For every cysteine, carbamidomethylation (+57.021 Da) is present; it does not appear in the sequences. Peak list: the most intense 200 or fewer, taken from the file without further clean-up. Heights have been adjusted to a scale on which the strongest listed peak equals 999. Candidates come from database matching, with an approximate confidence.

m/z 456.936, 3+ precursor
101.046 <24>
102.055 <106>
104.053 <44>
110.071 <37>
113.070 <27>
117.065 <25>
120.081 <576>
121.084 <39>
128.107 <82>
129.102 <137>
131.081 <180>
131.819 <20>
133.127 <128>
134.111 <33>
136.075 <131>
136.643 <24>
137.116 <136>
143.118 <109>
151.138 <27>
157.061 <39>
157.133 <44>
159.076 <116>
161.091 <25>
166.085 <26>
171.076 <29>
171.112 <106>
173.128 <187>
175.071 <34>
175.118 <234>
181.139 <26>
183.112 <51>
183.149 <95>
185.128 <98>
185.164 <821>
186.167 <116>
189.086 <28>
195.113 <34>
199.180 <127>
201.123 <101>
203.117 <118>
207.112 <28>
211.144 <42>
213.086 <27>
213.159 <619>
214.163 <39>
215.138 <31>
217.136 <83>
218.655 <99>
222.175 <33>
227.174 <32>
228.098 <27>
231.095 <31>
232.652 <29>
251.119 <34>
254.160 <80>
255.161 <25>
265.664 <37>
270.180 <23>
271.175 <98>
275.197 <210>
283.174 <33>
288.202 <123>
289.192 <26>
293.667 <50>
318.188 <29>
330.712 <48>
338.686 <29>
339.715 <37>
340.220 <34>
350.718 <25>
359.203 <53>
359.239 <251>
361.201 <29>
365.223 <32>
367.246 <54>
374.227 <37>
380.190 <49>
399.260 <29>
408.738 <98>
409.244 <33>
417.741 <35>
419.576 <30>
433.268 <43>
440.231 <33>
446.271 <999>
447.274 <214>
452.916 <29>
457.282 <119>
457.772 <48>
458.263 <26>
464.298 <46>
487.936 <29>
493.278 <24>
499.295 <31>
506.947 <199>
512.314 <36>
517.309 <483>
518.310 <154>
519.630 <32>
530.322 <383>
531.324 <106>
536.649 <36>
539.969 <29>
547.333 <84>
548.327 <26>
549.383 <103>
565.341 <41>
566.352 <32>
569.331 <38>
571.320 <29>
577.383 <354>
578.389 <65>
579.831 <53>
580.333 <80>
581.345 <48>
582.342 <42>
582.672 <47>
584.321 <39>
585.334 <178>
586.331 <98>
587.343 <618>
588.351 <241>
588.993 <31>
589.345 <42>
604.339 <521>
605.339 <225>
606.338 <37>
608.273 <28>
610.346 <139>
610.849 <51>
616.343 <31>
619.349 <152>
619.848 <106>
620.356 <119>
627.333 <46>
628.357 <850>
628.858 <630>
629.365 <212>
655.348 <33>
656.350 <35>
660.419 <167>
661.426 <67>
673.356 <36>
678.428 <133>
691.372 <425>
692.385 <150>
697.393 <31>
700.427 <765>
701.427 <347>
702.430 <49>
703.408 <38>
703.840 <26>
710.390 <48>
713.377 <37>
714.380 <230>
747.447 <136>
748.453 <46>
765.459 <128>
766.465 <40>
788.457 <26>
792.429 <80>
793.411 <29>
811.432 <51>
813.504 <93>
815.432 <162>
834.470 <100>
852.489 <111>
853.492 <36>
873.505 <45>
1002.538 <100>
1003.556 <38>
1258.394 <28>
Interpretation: LPRPLTSSASAIR, 0.99
Chemical formula: C59H105N19O18; Theoretical neutral mass: 1367.7885 Da; Explained intensity: 40%; Taxon: Homo sapiens; Precursor neutral mass: 1367.786 Da; Order not fixed by the main ion series: none
Matched peaks: {"175.118": "y(1)", "183.149": "a(2)", "211.144": "b(2)", "232.652": "b(4)^2", "271.175": "y(2)-17", "288.202": "y(2)", "289.192": "b(5)^2", "293.667": "y(6)-18^2", "330.712": "b(6)-18^2", "339.715": "b(6)^2", "359.239": "y(3)", "367.246": "b(3)", "374.227": "b(7)-18^2", "417.741": "b(8)-18^2", "446.271": "y(4)", "447.274": "y(4)+i", "464.298": "b(4)", "499.295": "y(5)-18", "517.309": "y(5)", "518.310": "y(5)+i", "549.383": "a(5)", "565.341": "int PRPLT", "571.320": "y(11)-17^2", "577.383": "b(5)", "578.389": "b(5)+i", "579.831": "y(11)^2", "604.339": "y(6)", "605.339": "y(6)+i", "606.338": "y(6)+2i", "619.349": "y(12)-18^2", "619.848": "y(12)-18^2+i", "628.357": "y(12)^2", "628.858": "y(12)^2+i", "629.365": "y(12)^2+2i", "660.419": "b(6)-18", "661.426": "b(6)-18+i", "673.356": "y(7)-18", "678.428": "b(6)", "691.372": "y(7)", "747.447": "b(7)-18", "748.453": "b(7)-18+i", "765.459": "b(7)", "766.465": "b(7)+i", "852.489": "b(8)", "853.492": "b(8)+i"}

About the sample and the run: Derived from Homo sapiens. Experimental condition: extract: whole proteome; method: triplex SILAC (light/medium/heavy), basic reversed-phase fractionation, Q Exactive; silac mix: light lenalidomide 1 uM, medium lenalidomide 10 uM, heavy DMSO; fraction: 09. The sample was digested using trypsin. Tandem mass spectra were obtained by HCD.